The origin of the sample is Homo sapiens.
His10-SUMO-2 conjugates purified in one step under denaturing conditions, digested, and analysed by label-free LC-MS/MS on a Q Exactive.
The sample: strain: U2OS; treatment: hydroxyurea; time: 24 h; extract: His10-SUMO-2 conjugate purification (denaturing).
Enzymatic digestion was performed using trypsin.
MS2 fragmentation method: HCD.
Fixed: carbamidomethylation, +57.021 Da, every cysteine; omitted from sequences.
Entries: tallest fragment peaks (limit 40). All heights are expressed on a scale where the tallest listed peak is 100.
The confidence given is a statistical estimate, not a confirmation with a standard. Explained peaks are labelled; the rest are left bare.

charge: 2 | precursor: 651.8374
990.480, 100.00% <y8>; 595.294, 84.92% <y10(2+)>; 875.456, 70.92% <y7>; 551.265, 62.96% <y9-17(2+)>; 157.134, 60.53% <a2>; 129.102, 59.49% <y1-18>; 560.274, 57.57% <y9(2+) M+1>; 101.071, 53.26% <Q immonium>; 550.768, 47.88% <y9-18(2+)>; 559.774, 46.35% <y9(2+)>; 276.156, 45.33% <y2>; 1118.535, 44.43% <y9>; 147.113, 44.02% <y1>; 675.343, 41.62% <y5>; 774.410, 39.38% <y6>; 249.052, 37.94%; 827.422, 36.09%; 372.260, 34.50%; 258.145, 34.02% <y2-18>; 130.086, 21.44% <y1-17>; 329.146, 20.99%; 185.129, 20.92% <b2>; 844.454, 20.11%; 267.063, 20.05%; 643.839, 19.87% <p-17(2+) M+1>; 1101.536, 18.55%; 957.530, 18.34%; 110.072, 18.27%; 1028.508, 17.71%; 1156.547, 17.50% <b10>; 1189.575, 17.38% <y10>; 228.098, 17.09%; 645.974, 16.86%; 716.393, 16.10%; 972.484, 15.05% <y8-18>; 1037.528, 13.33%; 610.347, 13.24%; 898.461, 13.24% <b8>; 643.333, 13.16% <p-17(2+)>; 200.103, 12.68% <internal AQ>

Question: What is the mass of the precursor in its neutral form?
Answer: Computed: 1301.660 Da. Method: (m/z − 1.00728) × 2.

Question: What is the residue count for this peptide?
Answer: Number of residues: 11.

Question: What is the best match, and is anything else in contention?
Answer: IAQDTVNREEK, secure, 99%